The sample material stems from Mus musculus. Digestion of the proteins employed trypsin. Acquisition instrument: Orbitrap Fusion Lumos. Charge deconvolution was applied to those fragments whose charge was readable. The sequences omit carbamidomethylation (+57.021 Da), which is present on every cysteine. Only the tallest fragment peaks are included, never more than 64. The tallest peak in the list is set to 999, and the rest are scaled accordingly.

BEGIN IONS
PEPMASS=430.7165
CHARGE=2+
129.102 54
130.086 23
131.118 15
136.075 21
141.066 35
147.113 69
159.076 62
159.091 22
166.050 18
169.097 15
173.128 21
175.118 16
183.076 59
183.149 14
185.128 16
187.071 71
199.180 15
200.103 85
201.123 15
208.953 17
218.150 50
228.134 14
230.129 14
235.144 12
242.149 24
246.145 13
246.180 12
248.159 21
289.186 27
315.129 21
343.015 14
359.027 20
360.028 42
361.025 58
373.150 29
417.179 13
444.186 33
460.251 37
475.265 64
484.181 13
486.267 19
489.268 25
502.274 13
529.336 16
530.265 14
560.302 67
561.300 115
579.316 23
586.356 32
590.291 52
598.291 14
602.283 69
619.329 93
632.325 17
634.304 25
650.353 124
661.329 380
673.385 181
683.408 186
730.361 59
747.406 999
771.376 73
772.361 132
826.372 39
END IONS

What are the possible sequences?
AQADWAAK
Certainty: high, 99%
Other contenders: nothing close

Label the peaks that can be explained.
y6 661.329, y7-17 772.361, b2 200.103, y7-18 771.376, y1 147.113, y4 475.265, b2-17 183.076, y1-18 129.102, y5 590.291, y2 218.150, int. ADWA 444.186, int. ADW 373.150, y3 289.186, y1-17 130.086, immonium W 159.091, int. QAD 315.129, y2-17 201.123

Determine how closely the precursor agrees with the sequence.
Referenced to the computed m/z of 430.7167, the error is -0.4 ppm.

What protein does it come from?
Myosin-9 (Myh9, Q8VDD5), residues 22 to 29.

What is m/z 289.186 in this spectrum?
The peak at m/z 289.186 belongs to y3, i.e. the last 3 residues (AAK), charge 1+.